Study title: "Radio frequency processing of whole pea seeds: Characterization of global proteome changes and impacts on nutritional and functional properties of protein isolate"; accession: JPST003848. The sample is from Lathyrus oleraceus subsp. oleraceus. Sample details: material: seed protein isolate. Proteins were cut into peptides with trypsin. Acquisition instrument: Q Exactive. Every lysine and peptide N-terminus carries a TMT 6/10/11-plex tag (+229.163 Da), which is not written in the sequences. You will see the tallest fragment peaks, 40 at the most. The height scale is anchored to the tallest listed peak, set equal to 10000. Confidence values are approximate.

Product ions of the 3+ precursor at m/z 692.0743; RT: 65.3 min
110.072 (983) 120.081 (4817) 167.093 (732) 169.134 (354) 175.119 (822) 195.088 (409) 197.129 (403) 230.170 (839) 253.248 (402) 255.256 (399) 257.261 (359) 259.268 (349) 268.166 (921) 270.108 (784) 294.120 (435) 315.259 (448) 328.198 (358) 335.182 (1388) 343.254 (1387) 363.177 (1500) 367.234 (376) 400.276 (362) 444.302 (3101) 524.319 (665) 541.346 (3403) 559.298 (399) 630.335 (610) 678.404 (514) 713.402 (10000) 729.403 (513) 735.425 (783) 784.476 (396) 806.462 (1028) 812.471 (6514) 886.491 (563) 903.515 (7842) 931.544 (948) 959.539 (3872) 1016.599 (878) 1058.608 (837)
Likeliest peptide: LTPGDVFVIPAGHPVAVR [0.99]
Mods: only the fixed ones
Calculated mass: 2073.1938 Da
Error: +3.5 ppm
Bonds covered: 11 of 17
Residues whose order the peaks leave open: P3-D5, H13-V17
Assigned peaks: 175.119 (y1); 678.404 (y6); 735.425 (y7); 806.462 (y8); 903.515 (y9); 1016.599 (y10); 343.254 (b1); 444.302 (b2); 713.402 (b5); 812.471 (b6); 959.539 (b7); 1058.608 (b8); 328.198 (y3-NH3); 524.319 (y5-NH3); 886.491 (y9-NH3); 315.259 (a1); 784.476 (a6); 931.544 (a7); 167.093 (internal GH-CO); 169.134 (internal PV-CO); 195.088 (internal GH); 197.129 (internal PV); 268.166 (internal PVA); 270.108 (internal PGD); 363.177 (internal PAGH); 367.234 (internal PVAV); 559.298 (internal PAGHPV); 110.072 (immonium H); 120.081 (immonium F); 230.170 (cleaved tag)